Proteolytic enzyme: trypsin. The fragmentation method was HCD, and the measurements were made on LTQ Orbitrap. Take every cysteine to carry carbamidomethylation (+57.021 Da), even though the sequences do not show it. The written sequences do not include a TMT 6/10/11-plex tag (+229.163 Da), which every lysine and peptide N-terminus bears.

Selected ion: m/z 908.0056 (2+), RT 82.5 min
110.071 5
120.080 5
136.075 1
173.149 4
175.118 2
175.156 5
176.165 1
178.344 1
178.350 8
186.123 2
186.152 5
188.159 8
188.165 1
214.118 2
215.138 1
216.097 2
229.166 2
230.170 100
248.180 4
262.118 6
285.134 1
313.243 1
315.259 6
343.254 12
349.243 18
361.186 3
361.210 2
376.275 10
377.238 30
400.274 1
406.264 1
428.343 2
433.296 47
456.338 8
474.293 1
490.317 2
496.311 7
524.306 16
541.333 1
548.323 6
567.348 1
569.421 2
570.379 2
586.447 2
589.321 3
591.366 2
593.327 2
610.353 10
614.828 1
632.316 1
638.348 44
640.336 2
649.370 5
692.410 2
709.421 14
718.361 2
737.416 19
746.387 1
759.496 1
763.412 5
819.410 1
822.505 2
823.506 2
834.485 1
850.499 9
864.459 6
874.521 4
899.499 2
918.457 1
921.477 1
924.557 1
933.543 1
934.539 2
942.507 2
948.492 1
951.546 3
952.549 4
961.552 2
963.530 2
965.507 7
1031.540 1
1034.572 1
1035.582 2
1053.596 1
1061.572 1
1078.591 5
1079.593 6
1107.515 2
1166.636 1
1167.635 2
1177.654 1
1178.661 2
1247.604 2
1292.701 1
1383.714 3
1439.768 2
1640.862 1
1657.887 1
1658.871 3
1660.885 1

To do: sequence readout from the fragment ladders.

Precursor m/z 908.0056, charge 2+, neutral mass 1813.997 Da.

y series, C-terminal residue first, counted from water plus a proton (19.018):
y1 376.275: +357.257 = K(+229.16)
y2 433.296: +57.021 = G
y3 548.323: +115.027 = D
y4 649.370: +101.047 = T
y5 763.412: +114.042 = N
y6 864.459: +101.047 = T
y7 965.507: +101.048 = T
y8 1078.591: +113.084 = L/I
y9 1177.654: +99.063 = V
Spacing between the final y ion and MH+: 637.35 = an unread stretch

b-ion series, N-terminus onward, starting at 1.007 (a proton):
b1 377.238: +376.231 = F with the terminal +229.16
b2 524.306: +147.068 = F
b3 638.348: +114.042 = N
b4 737.416: +99.068 = V
b5 850.499: +113.083 = L/I
b6 951.546: +101.047 = T
b8 1166.636: +215.090 = a gap that could be N + T, or Q + S

Record: peptide FFNVLTTNTDGK, matched; mass 1813.998 Da, calculated. Caveat: nothing in these steps tells L from I.

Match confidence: 99%
Fragment assignments:
120.080: imm(F)
186.123: int NV-CO
214.118: int NV
215.138: int LT
216.097: int TN
230.170: cleaved tag
262.118: int FN
349.243: a1
361.186: int FNV
376.275: y1
377.238: b1
433.296: y2
496.311: a2
524.306: b2
548.323: y3
610.353: a3
638.348: b3
649.370: y4
709.421: a4
737.416: b4
746.387: y5-NH3
763.412: y5
822.505: a5
850.499: b5
864.459: y6
933.543: b6-H2O
951.546: b6
965.507: y7
1061.572: y8-NH3
1078.591: y8
1079.593: y8 13C
1166.636: b8
1167.635: b8 13C
1177.654: y9